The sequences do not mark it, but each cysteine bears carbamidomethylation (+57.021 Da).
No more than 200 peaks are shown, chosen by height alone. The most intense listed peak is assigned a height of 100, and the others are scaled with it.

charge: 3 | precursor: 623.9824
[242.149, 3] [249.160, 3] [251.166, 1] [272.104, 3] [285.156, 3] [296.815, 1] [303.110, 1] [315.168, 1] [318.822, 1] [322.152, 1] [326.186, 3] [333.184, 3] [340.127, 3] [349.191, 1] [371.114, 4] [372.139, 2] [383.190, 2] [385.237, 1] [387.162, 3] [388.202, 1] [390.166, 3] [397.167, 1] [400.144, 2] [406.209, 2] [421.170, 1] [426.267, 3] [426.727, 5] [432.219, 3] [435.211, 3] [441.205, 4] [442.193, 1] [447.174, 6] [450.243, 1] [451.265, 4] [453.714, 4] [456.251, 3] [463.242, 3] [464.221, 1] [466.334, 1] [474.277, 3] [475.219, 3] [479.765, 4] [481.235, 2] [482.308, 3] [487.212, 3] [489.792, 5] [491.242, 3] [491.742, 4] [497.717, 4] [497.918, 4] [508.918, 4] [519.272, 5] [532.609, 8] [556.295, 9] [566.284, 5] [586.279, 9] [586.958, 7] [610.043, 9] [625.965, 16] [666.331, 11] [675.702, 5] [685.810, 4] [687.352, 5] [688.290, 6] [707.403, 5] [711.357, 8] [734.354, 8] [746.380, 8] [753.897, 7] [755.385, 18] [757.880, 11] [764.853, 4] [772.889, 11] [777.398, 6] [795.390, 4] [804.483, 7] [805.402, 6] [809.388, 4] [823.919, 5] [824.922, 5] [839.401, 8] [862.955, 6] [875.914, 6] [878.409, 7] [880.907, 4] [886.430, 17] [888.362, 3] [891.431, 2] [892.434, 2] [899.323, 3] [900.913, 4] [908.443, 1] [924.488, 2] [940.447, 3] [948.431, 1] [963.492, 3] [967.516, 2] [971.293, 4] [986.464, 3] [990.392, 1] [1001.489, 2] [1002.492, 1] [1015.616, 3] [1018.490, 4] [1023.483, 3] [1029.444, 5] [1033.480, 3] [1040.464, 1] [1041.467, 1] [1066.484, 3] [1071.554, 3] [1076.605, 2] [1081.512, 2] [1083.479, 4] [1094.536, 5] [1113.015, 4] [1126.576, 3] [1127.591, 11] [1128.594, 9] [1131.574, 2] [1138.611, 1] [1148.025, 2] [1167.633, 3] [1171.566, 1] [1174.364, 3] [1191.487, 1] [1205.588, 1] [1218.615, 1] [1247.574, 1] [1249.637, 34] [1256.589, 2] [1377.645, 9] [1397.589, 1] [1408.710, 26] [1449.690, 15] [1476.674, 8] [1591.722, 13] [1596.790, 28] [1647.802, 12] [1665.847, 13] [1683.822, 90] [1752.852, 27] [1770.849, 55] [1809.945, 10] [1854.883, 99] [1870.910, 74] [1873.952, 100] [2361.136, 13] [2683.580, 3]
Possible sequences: {"VSSSTGEIFTTSNRIDR": 0.90}
Mods: none | Elemental formula: C77H128N24O30 | Theoretical neutral mass: 1868.9228 Da | Bonds covered: 6 of 16 | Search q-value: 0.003 | Observed mass: 1868.925 Da
Peak annotations:
- b14 2+, 734.354
- y13-H2O 2+, 746.380
- y13 2+, 755.385
- b16-H2O 2+, 839.401
- y12, 1408.710
- b14-H2O, 1449.690
- y14, 1596.790
- y15, 1683.822
- y16-H2O, 1752.852
- y16, 1770.849

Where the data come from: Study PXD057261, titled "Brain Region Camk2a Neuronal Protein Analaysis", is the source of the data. Organism: Mus musculus. Sample details: extract: BONCAT-labelled protein enrichment (DBCO beads). enzyme=trypsin. Spectrometer: timsTOF Pro.